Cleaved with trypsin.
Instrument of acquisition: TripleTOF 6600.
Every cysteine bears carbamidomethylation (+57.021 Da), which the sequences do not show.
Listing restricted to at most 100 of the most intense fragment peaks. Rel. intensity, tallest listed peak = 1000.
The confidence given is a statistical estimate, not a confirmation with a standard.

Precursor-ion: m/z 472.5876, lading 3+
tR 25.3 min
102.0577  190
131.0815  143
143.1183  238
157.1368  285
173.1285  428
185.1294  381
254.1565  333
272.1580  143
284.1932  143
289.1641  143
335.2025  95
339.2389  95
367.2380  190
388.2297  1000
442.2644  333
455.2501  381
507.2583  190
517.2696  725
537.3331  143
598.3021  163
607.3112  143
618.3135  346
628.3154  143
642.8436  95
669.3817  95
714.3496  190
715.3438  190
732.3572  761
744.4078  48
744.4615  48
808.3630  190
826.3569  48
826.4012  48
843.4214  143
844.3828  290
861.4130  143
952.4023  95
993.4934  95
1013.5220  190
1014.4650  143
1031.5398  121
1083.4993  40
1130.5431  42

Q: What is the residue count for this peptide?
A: Residue count: 13.

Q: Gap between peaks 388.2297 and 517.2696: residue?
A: The gap amounts to 129.0399; the matching residue is glutamate (E) at residue mass 129.0426.

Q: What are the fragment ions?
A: 388.23 -> y3; 732.36 -> y6; 517.27 -> y4; 185.13 -> b2; 618.31 -> y5; 442.26 -> b5; 844.38 -> y7-17; 367.24 -> b4-18; 507.26 -> y9-18^2; 714.35 -> y6-18; 715.34 -> y6-17; 272.16 -> b3; 284.19 -> int(IGL); 289.16 -> y2; 537.33 -> b6-18; 607.31 -> y11-18^2; 861.41 -> y7; 1014.47 -> y9-17

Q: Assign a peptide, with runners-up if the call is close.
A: {"LASIGLENTEVNR": 0.99}

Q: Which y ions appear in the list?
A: y2, y3, y4, y5, y6 and y7.

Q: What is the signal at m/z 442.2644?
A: It is b5 at m/z 442.2644: the first 5 residues (LASIG), charge 1+.

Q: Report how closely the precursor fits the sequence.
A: Since the calculated m/z is 472.5878, the error works out to -0.4 ppm.

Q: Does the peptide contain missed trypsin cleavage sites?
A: No missed cleavages.